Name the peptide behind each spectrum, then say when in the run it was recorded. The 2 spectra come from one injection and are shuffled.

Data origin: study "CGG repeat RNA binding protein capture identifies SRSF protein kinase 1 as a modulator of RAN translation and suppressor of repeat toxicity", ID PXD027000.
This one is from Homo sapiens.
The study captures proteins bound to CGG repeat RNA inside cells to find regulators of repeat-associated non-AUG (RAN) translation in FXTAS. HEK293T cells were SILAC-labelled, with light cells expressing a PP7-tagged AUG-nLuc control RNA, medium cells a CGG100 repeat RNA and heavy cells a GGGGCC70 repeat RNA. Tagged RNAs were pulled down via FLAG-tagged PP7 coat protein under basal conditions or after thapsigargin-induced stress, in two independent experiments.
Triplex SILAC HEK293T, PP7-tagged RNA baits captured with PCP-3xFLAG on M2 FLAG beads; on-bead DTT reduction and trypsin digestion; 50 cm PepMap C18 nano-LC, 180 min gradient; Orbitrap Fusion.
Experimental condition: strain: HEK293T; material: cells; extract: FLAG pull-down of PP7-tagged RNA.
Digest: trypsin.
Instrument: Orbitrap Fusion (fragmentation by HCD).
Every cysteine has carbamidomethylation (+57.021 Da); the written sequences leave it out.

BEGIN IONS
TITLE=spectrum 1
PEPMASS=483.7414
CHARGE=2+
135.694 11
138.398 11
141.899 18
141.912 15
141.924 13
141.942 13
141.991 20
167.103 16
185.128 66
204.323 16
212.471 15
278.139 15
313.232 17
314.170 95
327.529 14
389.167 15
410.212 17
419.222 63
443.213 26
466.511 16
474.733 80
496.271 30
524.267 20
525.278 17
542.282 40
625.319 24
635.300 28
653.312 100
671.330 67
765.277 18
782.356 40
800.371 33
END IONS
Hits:
1) ER(+10.01)EVEER(+10.01) | firm
Matched peaks: {"b5": 653.312, "y2": 314.170, "precursor-H2O^2": 474.733, "y5": 671.330, "y1": 185.128, "y6^2": 419.222, "b6": 782.356, "y4": 542.282, "b5-H2O": 635.300, "y3": 443.213, "a5": 625.319, "b4": 524.267, "y6-H2O^2": 410.212}
tR = 21.3 min

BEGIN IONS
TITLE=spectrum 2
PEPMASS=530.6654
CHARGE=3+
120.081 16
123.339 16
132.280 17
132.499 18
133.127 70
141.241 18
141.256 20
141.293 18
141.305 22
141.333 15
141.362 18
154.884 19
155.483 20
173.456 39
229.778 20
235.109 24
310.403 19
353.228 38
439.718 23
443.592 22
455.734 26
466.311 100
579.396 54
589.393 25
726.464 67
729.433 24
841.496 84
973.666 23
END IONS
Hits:
1) K(+4.03)IEEIK(+4.03)DFLLTAR(+6.02) | firm
Matched peaks: {"y4": 466.311, "y7": 841.496, "y6": 726.464, "y5": 579.396, "y3": 353.228, "y12^2": 729.433, "imm. F": 120.081}
tR = 105.8 min